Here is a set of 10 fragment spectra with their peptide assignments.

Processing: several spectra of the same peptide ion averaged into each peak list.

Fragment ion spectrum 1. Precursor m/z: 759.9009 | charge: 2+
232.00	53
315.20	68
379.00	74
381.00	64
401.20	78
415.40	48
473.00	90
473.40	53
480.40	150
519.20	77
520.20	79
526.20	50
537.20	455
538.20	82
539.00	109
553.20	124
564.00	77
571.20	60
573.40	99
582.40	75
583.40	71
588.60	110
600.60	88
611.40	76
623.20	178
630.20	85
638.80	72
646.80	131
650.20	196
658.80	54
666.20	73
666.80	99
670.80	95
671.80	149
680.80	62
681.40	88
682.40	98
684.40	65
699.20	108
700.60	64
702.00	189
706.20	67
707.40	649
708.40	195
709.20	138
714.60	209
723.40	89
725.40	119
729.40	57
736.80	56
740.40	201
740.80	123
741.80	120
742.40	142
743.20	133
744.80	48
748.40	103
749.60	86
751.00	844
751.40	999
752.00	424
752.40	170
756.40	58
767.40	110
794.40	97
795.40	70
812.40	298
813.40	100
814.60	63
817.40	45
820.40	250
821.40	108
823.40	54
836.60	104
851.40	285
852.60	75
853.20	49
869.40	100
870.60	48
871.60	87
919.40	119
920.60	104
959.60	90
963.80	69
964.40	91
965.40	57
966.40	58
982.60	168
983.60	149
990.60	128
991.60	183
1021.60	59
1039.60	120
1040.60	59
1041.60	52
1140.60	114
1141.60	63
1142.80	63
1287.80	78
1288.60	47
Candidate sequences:
1) EIQSAAVIGLGTM[+15.9949]GR	almost certain, 99%
Protein match: Peroxisomal bifunctional enzyme (ehhadh, Q6NYL3)
Organism: Danio rerio
Stretches of unproven order: E1-I2, Q3-A5, G14-R15
Peak identities: 232.00: y2, 379.00: y3, 480.40: y4, 537.20: y5, 650.20: y6, 707.40: y7, 820.40: y8, 919.40: y9, 990.60: y10, 638.80: y13²⁺, 699.20: b7, 812.40: b8, 869.40: b9, 982.60: b10, 1039.60: b11, 1140.60: b12, 1287.80: b13, 519.20: y5-H2O, 520.20: y5-NH3, 582.40: b6-H2O, 681.40: b7-H2O, 682.40: b7-NH3, 794.40: b8-H2O, 851.40: b9-H2O, 1021.60: b11-H2O, 751.00: p-H2O²⁺, 538.20: y5+i, 708.40: y7+i, 813.40: b8+i, 821.40: y8+i, 870.60: b9+i, 1040.60: b11+i, 1141.60: b12+i

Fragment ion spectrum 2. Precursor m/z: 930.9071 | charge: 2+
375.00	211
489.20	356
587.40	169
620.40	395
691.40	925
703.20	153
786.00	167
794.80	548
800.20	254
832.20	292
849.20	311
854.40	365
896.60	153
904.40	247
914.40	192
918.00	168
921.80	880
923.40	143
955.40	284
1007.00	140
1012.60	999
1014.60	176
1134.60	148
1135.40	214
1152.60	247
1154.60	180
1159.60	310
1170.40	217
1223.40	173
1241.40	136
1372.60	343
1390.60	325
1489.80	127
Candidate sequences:
1) DENIDDFGTYAMNSLR	almost certain, 99%
Stretches of unproven order: D1-D5, S14-R16
Peak identities: 375.00: y3, 489.20: y4, 620.40: y5, 691.40: y6, 854.40: y7, 955.40: y8, 1012.60: y9, 1159.60: y10, 587.40: b5, 849.20: b7, 1170.40: b10, 1241.40: b11, 1372.60: b12, 832.20: b7-NH3, 1152.60: b10-H2O, 1223.40: b11-H2O, 921.80: p-H2O²⁺

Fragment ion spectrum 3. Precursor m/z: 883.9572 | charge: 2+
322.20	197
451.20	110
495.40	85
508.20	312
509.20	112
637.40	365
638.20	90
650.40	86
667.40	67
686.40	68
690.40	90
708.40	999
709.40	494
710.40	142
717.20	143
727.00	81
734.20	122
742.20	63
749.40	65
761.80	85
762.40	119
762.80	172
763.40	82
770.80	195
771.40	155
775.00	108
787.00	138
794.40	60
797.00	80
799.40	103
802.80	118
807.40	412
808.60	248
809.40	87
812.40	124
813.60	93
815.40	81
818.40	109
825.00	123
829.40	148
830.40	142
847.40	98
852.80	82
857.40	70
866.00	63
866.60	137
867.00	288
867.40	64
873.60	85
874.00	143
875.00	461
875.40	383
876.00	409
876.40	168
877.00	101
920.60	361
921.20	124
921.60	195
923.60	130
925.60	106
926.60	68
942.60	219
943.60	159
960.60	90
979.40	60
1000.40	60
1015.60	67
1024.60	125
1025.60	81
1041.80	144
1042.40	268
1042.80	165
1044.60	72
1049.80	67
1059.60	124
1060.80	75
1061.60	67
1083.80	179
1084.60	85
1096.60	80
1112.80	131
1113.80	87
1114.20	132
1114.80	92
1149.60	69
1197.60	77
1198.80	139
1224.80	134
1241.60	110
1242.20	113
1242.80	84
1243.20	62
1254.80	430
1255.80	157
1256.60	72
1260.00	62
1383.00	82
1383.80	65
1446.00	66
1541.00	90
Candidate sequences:
1) ILGTQGNYLVAEGEFR	almost certain, 99%
Stretches of unproven order: G3-Q5, F15-R16
Peak identities: 322.20: y2, 451.20: y3, 508.20: y4, 637.40: y5, 708.40: y6, 807.40: y7, 920.60: y8, 1083.80: y9, 1197.60: y10, 1254.80: y11, 1541.00: y14, 847.40: b8, 960.60: b9, 1059.60: b10, 1446.00: b14, 690.40: y6-H2O, 495.40: b5-H2O, 667.40: b7-NH3, 829.40: b8-H2O, 942.60: b9-H2O, 1041.80: b10-H2O, 1112.80: b11-H2O, 875.00: p-H2O²⁺, 509.20: y4+i, 709.40: y6+i, 808.60: y7+i, 1113.80: b11-H2O+i, 1255.80: y11+i

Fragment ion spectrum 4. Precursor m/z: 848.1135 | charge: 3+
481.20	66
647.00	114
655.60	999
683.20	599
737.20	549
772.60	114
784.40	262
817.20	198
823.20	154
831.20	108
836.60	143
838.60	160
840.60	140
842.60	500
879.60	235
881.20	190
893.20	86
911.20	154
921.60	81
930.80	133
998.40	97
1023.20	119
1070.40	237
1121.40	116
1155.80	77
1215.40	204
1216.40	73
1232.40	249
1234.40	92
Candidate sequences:
1) NVATLGGNIASAYPNSDLTPVLAAGR	highly likely, 90%
Stretches of unproven order: N1-A10, P14-L18, P20-R26
Peak identities: 683.20: y7, 784.40: y8, 655.60: y13²⁺, 737.20: y14²⁺, 772.60: y15²⁺, 911.20: b10, 998.40: b11, 1232.40: b13, 930.80: b19²⁺, 481.20: b5-H2O, 893.20: b10-H2O, 921.60: b19-H2O²⁺, 823.20: b17²⁺ or b9-NH3

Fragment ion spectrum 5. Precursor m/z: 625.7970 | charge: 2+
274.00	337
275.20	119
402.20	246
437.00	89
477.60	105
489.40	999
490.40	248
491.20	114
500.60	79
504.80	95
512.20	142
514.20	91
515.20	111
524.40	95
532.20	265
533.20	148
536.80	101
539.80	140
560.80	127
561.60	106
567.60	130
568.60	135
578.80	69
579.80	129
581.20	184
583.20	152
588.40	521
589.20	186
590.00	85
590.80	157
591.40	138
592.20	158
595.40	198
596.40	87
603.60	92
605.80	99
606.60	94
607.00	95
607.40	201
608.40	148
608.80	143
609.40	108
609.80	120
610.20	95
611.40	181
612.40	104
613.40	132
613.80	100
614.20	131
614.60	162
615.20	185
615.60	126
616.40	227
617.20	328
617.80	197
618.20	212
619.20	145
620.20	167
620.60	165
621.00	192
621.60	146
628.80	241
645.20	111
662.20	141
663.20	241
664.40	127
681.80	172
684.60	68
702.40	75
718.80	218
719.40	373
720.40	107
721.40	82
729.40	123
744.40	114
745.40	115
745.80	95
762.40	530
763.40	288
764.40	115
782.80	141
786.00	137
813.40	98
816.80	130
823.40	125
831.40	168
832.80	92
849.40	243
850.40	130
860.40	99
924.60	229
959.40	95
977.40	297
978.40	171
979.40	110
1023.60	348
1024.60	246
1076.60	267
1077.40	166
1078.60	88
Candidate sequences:
1) GDMDLMVSQVR	almost certain, 99%
Protein match: Kynurenine formamidase (afmid, Q566U4)
Organism: Danio rerio
Stretches of unproven order: G1-L5
Peak identities: 274.00: y2, 402.20: y3, 489.40: y4, 588.40: y5, 719.40: y6, 532.20: b5, 663.20: b6, 762.40: b7, 849.40: b8, 977.40: b9, 1076.60: b10, 702.40: y6-NH3, 514.20: b5-H2O, 645.20: b6-H2O, 744.40: b7-H2O, 831.40: b8-H2O, 959.40: b9-H2O, 617.20: p-H2O²⁺, 490.40: y4+i, 720.40: y6+i, 763.40: b7+i, 850.40: b8+i, 978.40: b9+i, 1077.40: b10+i

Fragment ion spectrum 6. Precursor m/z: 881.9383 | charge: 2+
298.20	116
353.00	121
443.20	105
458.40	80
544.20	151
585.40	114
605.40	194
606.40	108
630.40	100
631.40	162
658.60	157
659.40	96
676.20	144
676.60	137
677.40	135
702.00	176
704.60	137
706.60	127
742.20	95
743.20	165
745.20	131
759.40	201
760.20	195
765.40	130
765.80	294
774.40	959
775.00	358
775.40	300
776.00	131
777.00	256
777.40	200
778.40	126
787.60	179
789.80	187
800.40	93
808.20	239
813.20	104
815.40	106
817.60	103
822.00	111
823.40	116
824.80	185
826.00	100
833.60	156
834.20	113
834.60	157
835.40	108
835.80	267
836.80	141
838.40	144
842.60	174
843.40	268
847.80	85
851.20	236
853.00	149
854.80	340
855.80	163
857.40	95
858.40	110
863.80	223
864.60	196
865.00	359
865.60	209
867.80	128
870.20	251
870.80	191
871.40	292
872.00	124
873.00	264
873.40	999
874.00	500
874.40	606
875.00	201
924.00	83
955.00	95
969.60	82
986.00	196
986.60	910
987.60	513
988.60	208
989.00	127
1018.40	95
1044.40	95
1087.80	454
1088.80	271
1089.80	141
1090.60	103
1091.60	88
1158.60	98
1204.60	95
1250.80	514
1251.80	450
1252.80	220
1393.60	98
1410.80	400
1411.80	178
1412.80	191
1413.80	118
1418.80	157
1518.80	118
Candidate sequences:
1) NTHC[+57.0215]YTPNAVFIVAR	almost certain, 99%
Stretches of unproven order: N1-T2, P7-A9, V13-R15
Peak identities: 458.40: y4, 605.40: y5, 704.60: y6, 986.60: y9, 1087.80: y10, 1250.80: y11, 1410.80: y12, 774.40: y13²⁺, 353.00: b3, 676.20: b5, 777.40: b6, 1158.60: b10, 1418.80: b12, 969.60: y9-NH3, 857.40: b7-NH3, 759.40: b6-H2O or b13²⁺, 873.00: p-H2O²⁺, 778.40: b6+i, 987.60: y9+i, 1088.80: y10+i, 1251.80: y11+i, 1411.80: y12+i

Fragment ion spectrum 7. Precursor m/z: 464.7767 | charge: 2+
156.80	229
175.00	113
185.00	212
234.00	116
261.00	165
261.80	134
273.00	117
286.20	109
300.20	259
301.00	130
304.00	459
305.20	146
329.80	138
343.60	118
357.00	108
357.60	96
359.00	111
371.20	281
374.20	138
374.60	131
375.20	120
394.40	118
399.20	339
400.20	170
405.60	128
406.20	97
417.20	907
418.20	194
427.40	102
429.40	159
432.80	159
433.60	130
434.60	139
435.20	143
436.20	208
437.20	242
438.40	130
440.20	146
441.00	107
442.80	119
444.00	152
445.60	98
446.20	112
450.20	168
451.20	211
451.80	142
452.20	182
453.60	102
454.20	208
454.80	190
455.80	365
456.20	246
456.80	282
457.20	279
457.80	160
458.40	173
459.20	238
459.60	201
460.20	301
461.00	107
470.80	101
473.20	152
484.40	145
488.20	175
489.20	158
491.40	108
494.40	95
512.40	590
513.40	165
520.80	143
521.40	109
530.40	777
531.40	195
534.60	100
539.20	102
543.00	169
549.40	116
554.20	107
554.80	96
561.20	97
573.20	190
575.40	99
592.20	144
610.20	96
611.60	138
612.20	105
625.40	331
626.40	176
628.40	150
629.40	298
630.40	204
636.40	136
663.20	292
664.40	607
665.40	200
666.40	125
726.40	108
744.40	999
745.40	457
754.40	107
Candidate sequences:
1) ALDVLLER	almost certain, 99%
Stretches of unproven order: A1-L2
Peak identities: 304.00: y2, 417.20: y3, 530.40: y4, 629.40: y5, 744.40: y6, 300.20: b3, 399.20: b4, 512.40: b5, 625.40: b6, 754.40: b7, 455.80: p-H2O²⁺, 418.20: y3+i, 513.40: b5+i, 531.40: y4+i, 626.40: b6+i, 745.40: y6+i

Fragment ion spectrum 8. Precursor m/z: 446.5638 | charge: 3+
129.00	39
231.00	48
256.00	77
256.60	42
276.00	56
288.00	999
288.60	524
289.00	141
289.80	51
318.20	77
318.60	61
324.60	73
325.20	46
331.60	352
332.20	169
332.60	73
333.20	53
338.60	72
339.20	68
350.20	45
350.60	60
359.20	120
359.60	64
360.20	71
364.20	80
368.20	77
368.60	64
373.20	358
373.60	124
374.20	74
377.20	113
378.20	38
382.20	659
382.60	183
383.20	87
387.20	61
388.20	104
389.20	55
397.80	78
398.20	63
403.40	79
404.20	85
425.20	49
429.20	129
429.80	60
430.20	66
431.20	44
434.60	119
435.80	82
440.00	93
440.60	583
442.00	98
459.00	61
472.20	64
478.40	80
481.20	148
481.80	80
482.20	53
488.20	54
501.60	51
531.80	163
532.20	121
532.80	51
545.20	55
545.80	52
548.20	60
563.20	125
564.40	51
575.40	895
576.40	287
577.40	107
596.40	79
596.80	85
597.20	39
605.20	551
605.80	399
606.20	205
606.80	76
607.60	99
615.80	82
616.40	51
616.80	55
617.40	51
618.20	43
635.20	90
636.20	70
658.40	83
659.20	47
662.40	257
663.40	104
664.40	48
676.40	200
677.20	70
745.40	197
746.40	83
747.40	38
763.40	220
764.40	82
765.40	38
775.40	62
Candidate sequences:
1) GAFTGEISPAM[+15.9949]IK	almost certain, 99%
Stretches of unproven order: G1-A2, G5-E6, A10-K13
Peak identities: 478.40: y4, 575.40: y5, 662.40: y6, 331.60: y6²⁺, 775.40: y7, 388.20: y7²⁺, 481.20: y9²⁺, 531.80: y10²⁺, 605.20: y11²⁺, 377.20: b4, 563.20: b6, 676.40: b7, 763.40: b8, 382.20: b8²⁺, 359.20: b4-H2O, 658.40: b7-H2O, 745.40: b8-H2O, 373.20: b8-H2O²⁺, 440.60: p-H2O³⁺, 378.20: b4+i, 576.40: y5+i, 663.40: y6+i, 746.40: b8-H2O+i, 764.40: b8+i

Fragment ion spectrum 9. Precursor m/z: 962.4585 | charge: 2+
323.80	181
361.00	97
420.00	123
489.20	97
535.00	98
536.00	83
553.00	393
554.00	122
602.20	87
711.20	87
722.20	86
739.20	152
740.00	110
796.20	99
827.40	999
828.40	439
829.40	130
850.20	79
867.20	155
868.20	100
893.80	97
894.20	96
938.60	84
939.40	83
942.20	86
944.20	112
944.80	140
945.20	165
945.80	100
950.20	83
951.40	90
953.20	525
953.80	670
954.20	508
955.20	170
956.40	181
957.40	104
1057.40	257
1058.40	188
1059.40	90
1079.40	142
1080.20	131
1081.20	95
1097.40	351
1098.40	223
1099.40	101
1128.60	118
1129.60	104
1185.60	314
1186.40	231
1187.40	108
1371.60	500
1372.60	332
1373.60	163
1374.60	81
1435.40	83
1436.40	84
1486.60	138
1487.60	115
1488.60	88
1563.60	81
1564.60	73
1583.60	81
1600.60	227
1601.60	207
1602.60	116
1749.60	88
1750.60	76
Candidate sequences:
1) HWNDWGATEPQLQSVR	almost certain, 99%
Stretches of unproven order: P10-Q11, S14-V15
Peak identities: 361.00: y3, 489.20: y4, 602.20: y5, 827.40: y7, 956.40: y8, 1057.40: y9, 1128.60: y10, 1185.60: y11, 1371.60: y12, 1486.60: y13, 1600.60: y14, 893.80: y15²⁺, 323.80: b2, 553.00: b4, 739.20: b5, 796.20: b6, 867.20: b7, 1097.40: b9, 1435.40: b12, 1563.60: b13, 1749.60: b15, 1583.60: y14-NH3, 420.00: b3-H2O, 535.00: b4-H2O, 722.20: b5-NH3, 850.20: b7-NH3, 950.20: b8-H2O, 951.40: b8-NH3, 1079.40: b9-H2O, 711.20: a5, 953.80: p-H2O²⁺, 554.00: b4+i, 828.40: y7+i, 868.20: b7+i, 957.40: y8+i, 1058.40: y9+i, 1098.40: b9+i, 1129.60: y10+i, 1186.40: y11+i, 1372.60: y12+i, 1436.40: b12+i, 1487.60: y13+i, 1564.60: b13+i, 1601.60: y14+i, 1750.60: b15+i

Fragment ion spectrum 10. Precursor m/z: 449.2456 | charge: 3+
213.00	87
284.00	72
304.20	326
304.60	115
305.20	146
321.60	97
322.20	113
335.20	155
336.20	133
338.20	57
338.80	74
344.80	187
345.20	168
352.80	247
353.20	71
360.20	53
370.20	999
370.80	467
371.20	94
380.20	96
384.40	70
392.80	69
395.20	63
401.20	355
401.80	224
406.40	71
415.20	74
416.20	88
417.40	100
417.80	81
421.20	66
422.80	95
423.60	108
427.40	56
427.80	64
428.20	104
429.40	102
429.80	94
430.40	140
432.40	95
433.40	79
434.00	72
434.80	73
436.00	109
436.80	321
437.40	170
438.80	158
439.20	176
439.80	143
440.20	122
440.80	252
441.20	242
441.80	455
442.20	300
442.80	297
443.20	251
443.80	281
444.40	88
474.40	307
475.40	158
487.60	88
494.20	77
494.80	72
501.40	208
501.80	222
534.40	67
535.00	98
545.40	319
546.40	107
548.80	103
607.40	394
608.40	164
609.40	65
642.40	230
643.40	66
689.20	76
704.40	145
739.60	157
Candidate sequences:
1) ILHQDPPAEVAR	almost certain, 99%
Stretches of unproven order: I1-D5, V10-R12
Peak identities: 345.20: y3, 474.40: y4, 545.40: y5, 642.40: y6, 739.60: y7, 370.20: y7²⁺, 607.40: b5, 304.20: b5²⁺, 704.40: b6, 352.80: b6²⁺, 401.20: b7²⁺, 436.80: b8²⁺, 501.40: b9²⁺, 546.40: y5+i, 608.40: b5+i, 643.40: y6+i

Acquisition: The biological source of the sample is Danio rerio. Precursor fragmentation: CID. MS2 resolution: low (0.5 m/z tolerance).